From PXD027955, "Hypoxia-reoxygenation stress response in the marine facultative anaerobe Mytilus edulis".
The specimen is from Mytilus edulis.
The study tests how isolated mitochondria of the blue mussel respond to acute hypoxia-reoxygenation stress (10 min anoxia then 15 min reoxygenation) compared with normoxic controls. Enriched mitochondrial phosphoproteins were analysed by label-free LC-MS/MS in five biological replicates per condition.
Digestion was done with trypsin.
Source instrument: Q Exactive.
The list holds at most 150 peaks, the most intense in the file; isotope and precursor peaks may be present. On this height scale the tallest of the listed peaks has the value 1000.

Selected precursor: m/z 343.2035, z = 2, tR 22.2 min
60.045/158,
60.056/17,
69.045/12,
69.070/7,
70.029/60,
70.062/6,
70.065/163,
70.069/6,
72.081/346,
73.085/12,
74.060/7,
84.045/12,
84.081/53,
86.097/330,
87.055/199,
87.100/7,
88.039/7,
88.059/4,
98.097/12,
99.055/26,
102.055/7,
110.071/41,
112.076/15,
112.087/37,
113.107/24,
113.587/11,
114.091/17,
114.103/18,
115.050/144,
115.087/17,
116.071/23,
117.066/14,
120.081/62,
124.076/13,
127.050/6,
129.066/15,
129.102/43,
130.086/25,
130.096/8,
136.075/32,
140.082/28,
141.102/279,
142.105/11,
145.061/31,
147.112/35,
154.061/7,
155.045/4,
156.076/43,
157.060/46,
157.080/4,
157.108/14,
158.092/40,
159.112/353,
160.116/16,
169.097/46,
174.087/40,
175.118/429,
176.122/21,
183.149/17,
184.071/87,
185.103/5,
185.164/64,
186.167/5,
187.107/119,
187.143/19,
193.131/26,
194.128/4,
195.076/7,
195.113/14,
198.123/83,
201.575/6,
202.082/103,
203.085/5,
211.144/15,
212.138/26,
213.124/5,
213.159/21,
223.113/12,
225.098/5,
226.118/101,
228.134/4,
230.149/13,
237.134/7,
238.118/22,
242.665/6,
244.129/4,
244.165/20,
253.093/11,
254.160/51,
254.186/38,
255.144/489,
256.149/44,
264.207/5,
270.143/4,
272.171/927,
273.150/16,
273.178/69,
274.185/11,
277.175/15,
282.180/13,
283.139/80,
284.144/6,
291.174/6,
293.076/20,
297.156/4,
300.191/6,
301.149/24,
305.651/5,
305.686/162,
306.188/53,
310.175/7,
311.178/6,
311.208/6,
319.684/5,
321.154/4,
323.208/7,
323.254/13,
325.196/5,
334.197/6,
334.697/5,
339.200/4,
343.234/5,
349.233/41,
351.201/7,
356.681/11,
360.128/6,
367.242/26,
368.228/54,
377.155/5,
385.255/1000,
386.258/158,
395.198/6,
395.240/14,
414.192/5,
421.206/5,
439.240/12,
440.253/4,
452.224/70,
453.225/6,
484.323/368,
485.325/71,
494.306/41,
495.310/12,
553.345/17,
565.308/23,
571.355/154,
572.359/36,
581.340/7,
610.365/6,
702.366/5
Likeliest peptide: GGSVIPR
Reliability: 0.99
Molecular formula: C29H52N10O9 | Calculated mass: 684.3919 Da | Precursor error: +0.8 ppm | Precursor neutral mass: 684.392 Da
Ions assigned: 175.118 -> y1; 272.171 -> y2; 385.255 -> y3; 484.323 -> y4; 242.665 -> y4^2; 571.355 -> y5; 115.050 -> b2; 202.082 -> b3; 301.149 -> b4; 157.108 -> y1-H2O; 158.092 -> y1-NH3; 254.160 -> y2-H2O; 255.144 -> y2-NH3; 367.242 -> y3-H2O; 368.228 -> y3-NH3; 553.345 -> y5-H2O; 277.175 -> y5-H2O^2; 610.365 -> y6-H2O; 305.686 -> y6-H2O^2; 184.071 -> b3-H2O; 283.139 -> b4-H2O; 87.055 -> a2; 174.087 -> a3; 334.197 -> precursor-H2O^2; 117.066 -> internal GS-CO; 127.050 -> internal GS-H2O; 145.061 -> internal GS; 159.112 -> internal SV-CO; 169.097 -> internal SV-H2O; 183.149 -> internal IP-CO; 185.164 -> internal VI-CO; 187.107 -> internal SV; 211.144 -> internal IP; 213.159 -> internal VI; 226.118 -> internal GSV-H2O; 244.129 -> internal GSV; 282.180 -> internal SVI-H2O; 300.191 -> internal SVI; 60.045 -> imm S; 70.065 -> imm P; 72.081 -> imm V; 86.097 -> imm L/I; 112.087 -> imm R-NH3; 73.085 -> imm V isotope; 87.100 -> imm L/I isotope; 88.059 -> a2 isotope; 160.116 -> internal SV-CO isotope; 176.122 -> y1 isotope; 186.167 -> internal VI-CO isotope; 203.085 -> b3 isotope; 256.149 -> y2-NH3 isotope; 284.144 -> b4-H2O isotope; 306.188 -> y6-H2O^2 isotope; 334.697 -> precursor-H2O^2 isotope; 386.258 -> y3 isotope; 485.325 -> y4 isotope; 572.359 -> y5 isotope